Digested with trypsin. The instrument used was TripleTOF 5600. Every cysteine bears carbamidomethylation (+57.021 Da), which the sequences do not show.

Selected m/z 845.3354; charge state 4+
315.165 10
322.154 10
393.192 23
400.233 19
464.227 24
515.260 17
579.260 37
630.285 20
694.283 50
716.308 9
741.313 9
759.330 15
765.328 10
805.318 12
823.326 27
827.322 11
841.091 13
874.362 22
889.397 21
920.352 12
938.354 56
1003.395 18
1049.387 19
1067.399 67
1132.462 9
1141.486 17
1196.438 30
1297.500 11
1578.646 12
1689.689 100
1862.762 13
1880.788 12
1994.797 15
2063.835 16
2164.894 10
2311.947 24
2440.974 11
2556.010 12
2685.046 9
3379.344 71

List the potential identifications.
NSIAGHGHDHDHGQDTGGSNSTEEDEDDAAM(ox)R, probability 0.99

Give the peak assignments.
315.165 (b3); 322.154 (y2); 393.192 (y3); 400.233 (y4-CH4SO); 464.227 (y4); 515.260 (y5-CH4SO); 579.260 (y5); 630.285 (y6-CH4SO); 694.283 (y6); 759.330 (y7-CH4SO); 805.318 (y7-H2O); 823.326 (y7); 841.091 (parent-NH3^4); 889.397 (b9); 920.352 (y8-H2O); 938.354 (y8); 1003.395 (y9-CH4SO); 1049.387 (y9-H2O); 1067.399 (y9); 1141.486 (b11); 1196.438 (y10); 1297.500 (y11); 1578.646 (b15); 1862.762 (b19-H2O); 1880.788 (b19); 1994.797 (b20); 2063.835 (b21-H2O); 2164.894 (b22-H2O); 2311.947 (b23); 2440.974 (b24); 2556.010 (b25); 2685.046 (b26)

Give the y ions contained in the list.
y2, y3, y4, y5, y6, y7, y8, y9, y10 and y11.

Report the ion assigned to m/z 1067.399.
m/z 1067.399 is identified as y9, representing the last 9 residues (EDEDDAAMR), charge 1+.

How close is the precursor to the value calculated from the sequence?
The theoretical value, m/z 845.3350, yields a relative error of +0.5 ppm.

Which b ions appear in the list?
b3, b9, b11, b15, b19, b20, b23, b24, b25 and b26.